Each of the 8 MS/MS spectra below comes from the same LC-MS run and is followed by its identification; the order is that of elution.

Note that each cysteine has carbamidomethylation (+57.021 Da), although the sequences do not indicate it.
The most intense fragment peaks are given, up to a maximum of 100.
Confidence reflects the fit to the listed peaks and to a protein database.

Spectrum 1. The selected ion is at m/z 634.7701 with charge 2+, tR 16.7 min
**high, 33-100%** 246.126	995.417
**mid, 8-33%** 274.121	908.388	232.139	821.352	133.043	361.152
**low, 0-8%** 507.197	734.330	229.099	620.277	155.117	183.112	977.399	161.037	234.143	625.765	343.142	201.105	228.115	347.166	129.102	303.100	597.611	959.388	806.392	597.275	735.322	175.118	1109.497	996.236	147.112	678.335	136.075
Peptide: CISSSNLCDGR 0.99
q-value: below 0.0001
Residues whose order the peaks leave open: C1-I2
Peak annotations:
175.118: y_1
232.139: y_2
347.166: y_3
507.197: y_4
620.277: y_5
734.330: y_6
821.352: y_7
908.388: y_8
995.417: y_9
274.121: b_2
361.152: b_3
977.399: y_9-H2O
343.142: b_3-H2O
133.043: a_1
246.126: a_2
625.765: p-H2O 2+

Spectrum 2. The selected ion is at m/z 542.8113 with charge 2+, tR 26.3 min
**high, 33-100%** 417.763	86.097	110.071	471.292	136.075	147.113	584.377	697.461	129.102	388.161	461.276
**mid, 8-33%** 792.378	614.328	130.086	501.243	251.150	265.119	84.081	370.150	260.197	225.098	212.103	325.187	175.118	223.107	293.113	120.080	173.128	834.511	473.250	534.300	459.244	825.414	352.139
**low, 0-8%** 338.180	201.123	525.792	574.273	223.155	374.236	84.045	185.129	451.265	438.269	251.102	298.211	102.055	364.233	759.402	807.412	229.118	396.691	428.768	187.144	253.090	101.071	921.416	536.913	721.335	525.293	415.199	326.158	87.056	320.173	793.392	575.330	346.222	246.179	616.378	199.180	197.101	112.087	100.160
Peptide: YSHLLPNIK 0.99
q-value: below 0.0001
Residues whose order the peaks leave open: none
Peak annotations:
147.113: y_1
260.197: y_2
374.236: y_3
471.292: y_4
584.377: y_5
697.461: y_6
834.511: y_7
417.763: y_7 2+
461.276: y_8 2+
251.102: b_2
388.161: b_3
501.243: b_4
614.328: b_5
825.414: b_7
129.102: y_1-H2O
130.086: y_1-NH3
370.150: b_3-H2O
807.412: b_7-H2O
223.107: a_2
473.250: a_4
534.300: p-NH3 2+
197.101: int(SH-CO)
212.103: int(PN)
223.155: int(HL-CO)
225.098: int(SH)
251.150: int(HL)
320.173: int(SHL-H2O)
325.187: int(LPN)
338.180: int(SHL)
364.233: int(HLL)
438.269: int(LLPN)
451.265: int(SHLL)
84.081: imm K-NH3
86.097: imm L/I
87.056: imm N
110.071: imm H
136.075: imm Y

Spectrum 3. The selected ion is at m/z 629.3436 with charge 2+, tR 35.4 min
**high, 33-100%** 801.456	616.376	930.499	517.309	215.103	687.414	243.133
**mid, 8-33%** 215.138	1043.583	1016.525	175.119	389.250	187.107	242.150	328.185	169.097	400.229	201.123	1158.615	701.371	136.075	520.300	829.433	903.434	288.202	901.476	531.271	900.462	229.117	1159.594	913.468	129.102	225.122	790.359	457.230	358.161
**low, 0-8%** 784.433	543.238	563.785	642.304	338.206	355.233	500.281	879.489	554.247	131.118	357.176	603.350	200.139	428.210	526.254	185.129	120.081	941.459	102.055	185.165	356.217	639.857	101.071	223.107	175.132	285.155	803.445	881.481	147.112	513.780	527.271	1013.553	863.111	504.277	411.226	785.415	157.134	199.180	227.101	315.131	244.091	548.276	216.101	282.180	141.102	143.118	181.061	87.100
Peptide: VDLENAVQTLR 0.99
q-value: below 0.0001
Residues whose order the peaks leave open: none
Peak annotations:
175.119: y_1
288.202: y_2
389.250: y_3
517.309: y_4
616.376: y_5
687.414: y_6
801.456: y_7
930.499: y_8
1043.583: y_9
1158.615: y_10
215.103: b_2
328.185: b_3
457.230: b_4
642.304: b_6
500.281: y_4-NH3
784.433: y_7-NH3
913.468: y_8-NH3
513.780: y_9-NH3 2+
554.247: b_5-NH3
187.107: a_2
201.123: int(DL-CO)
215.138: int(TL)
229.117: int(DL)
244.091: int(EN)
285.155: int(NAV)
315.131: int(ENA)
357.176: int(LEN)
358.161: int(DLE)
428.210: int(LENA)
101.071: imm Q
102.055: imm E
Apparently also in the isolation window: ELLAQGLMPQR (2+), giving b_2 243.133, b_3 356.217, y_3 400.229, y_4 531.271, y_6 701.371, y_7 829.433, y_9 1013.553

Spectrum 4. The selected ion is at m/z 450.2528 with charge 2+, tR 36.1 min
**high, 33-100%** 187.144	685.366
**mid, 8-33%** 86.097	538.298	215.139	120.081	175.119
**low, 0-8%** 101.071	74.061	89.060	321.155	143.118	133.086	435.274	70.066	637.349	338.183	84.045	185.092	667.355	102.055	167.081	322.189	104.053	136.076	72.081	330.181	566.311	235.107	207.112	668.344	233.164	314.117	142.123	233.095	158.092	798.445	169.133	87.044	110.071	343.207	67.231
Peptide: TLFSIYR 0.99
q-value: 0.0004
Residues whose order the peaks leave open: S4-I5
Peak annotations:
175.119: y_1
338.183: y_2
538.298: y_4
685.366: y_5
798.445: y_6
215.139: b_2
158.092: y_1-NH3
321.155: y_2-NH3
667.355: y_5-H2O
668.344: y_5-NH3
74.061: a_1
187.144: a_2
207.112: int(FS-CO)
235.107: int(FS)
86.097: imm L/I
120.081: imm F
136.076: imm Y

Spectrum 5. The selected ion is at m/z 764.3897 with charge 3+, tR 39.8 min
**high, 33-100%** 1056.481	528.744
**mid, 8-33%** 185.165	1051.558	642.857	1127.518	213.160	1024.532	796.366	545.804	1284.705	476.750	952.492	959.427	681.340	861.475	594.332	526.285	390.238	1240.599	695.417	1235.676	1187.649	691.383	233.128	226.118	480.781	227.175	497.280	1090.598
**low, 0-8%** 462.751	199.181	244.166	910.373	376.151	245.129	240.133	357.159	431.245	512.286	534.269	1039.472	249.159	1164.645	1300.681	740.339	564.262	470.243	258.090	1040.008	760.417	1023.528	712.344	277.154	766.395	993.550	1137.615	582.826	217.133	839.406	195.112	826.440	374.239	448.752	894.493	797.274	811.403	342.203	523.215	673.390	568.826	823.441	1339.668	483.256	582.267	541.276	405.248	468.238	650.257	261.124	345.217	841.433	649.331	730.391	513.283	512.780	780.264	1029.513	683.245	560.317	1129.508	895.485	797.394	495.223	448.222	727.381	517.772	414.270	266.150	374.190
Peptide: LVEKPQPCVLAPYDFCNIK 0.99
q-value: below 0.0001
Residues whose order the peaks leave open: L1-V2, K4-C8, N17-K19
Peak annotations:
374.239: y_3
534.269: y_4
681.340: y_5
796.366: y_6
959.427: y_7
1056.481: y_8
528.744: y_8 2+
1127.518: y_9
564.262: y_9 2+
1240.599: y_10
1339.668: y_11
1040.008: y_17 2+
213.160: b_2
342.203: b_3
952.492: b_8
476.750: b_8 2+
1051.558: b_9
526.285: b_9 2+
1164.645: b_10
582.826: b_10 2+
1235.676: b_11
468.238: b_8-NH3 2+
517.772: b_9-NH3 2+
185.165: a_2
226.118: int(PQ)
233.128: int(PY-CO)
258.090: int(PC)
261.124: int(PY)
357.159: int(PCV)
376.151: int(PYD)
470.243: int(PCVL)
483.256: int(EKPQ)
523.215: int(PYDF)
541.276: int(PCVLA)
582.267: int(PQPCV)
683.245: int(PYDFC)
Apparently also in the isolation window: LLYIYTSGTTGLPK (2+), giving b_2 227.175, y_2 244.166, b_3 390.238, y_4 414.270, y_7 673.390, y_8 760.417, y_10 1024.532, y_11 1137.615, y_12 1300.681

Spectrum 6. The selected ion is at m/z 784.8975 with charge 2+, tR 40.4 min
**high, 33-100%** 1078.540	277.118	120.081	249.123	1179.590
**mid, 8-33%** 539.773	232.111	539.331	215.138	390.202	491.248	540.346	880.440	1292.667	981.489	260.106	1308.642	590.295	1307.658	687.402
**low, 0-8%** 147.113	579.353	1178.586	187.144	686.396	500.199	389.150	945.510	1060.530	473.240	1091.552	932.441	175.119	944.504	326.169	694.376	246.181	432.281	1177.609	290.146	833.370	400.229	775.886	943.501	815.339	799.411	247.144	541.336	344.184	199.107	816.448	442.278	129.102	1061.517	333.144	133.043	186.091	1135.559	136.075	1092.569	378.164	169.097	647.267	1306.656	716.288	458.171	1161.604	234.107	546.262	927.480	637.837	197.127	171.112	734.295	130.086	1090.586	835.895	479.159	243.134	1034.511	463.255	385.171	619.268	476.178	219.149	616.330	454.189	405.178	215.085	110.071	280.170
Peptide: FEITPTGEDFSVVK 0.99
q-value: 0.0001
Residues whose order the peaks leave open: F1-E2, G7-E8, S11-V12
Peak annotations:
147.113: y_1
246.181: y_2
432.281: y_4
579.353: y_5
694.376: y_6
880.440: y_8
981.489: y_9
1078.540: y_10
539.773: y_10 2+
1179.590: y_11
590.295: y_11 2+
1292.667: y_12
277.118: b_2
390.202: b_3
491.248: b_4
129.102: y_1-H2O
130.086: y_1-NH3
1060.530: y_10-H2O
1061.517: y_10-NH3
637.837: y_12-H2O 2+
473.240: b_4-H2O
249.123: a_2
463.255: a_4
775.886: p-H2O 2+
171.112: int(TP-CO)
187.144: int(IT-CO)
197.127: int(IT-H2O)
199.107: int(TP)
215.138: int(IT)
243.134: int(EI)
326.169: int(EIT-H2O)
344.184: int(EIT)
385.171: int(PTGE)
500.199: int(PTGED)
647.267: int(PTGEDF)
120.081: imm F

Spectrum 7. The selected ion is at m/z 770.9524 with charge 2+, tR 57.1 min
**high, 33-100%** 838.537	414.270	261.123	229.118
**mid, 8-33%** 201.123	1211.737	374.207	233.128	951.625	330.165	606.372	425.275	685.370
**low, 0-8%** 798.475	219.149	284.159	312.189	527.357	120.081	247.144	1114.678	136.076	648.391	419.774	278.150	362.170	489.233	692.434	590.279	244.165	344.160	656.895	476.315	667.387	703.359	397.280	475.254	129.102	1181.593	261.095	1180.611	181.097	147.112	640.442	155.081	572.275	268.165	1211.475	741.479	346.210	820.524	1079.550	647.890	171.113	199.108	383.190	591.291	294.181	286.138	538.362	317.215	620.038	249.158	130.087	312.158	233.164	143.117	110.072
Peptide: DLTPYLPTIIPGLK 0.99
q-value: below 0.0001
Residues whose order the peaks leave open: D1-L2, G12-L13
Peak annotations:
147.112: y_1
317.215: y_3
414.270: y_4
527.357: y_5
640.442: y_6
741.479: y_7
838.537: y_8
419.774: y_8 2+
951.625: y_9
476.315: y_9 2+
1114.678: y_10
1211.737: y_11
606.372: y_11 2+
656.895: y_12 2+
229.118: b_2
330.165: b_3
590.279: b_5
703.359: b_6
129.102: y_1-H2O
130.087: y_1-NH3
820.524: y_8-H2O
647.890: y_12-H2O 2+
648.391: y_12-NH3 2+
312.158: b_3-H2O
572.275: b_5-H2O
201.123: a_2
143.117: int(GL-CO)
155.081: int(PG)
171.113: int(GL)
181.097: int(TP-H2O)
199.108: int(TP)
233.128: int(PY-CO)
261.123: int(PY)
268.165: int(IPG)
294.181: int(LTP-H2O)
312.189: int(LTP)
344.160: int(TPY-H2O)
362.170: int(TPY)
374.207: int(PYL)
425.275: int(LPTI)
475.254: int(LTPY)
136.076: imm Y

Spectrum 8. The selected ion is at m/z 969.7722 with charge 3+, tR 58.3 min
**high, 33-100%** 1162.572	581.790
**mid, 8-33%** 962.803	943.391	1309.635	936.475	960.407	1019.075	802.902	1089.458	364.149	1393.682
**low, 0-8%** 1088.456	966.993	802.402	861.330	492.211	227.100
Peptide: QQWESSDVQFTDFFPESDVNNFIK 0.90
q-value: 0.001
Residues whose order the peaks leave open: Q1-D7, F10-F13, P15-E16, S17-K24
Peak annotations:
936.475: y_8
1162.572: y_10
581.790: y_10 2+
1309.635: y_11
861.330: b_7
960.407: b_8
1088.456: b_9
943.391: b_8-NH3
227.100: int(PE)
364.149: int(FTD)
1089.458: b_9 isotope

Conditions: Organism: Nezara viridula. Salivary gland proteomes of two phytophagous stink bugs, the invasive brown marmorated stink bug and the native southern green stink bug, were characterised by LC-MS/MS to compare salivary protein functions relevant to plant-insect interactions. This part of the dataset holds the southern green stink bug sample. Recorded for this sample: material: salivary glands; sex and stage: mature female; extract: soluble protein extract, trypsin digest. Proteins were cut into peptides with trypsin. Spectra from Q Exactive Plus.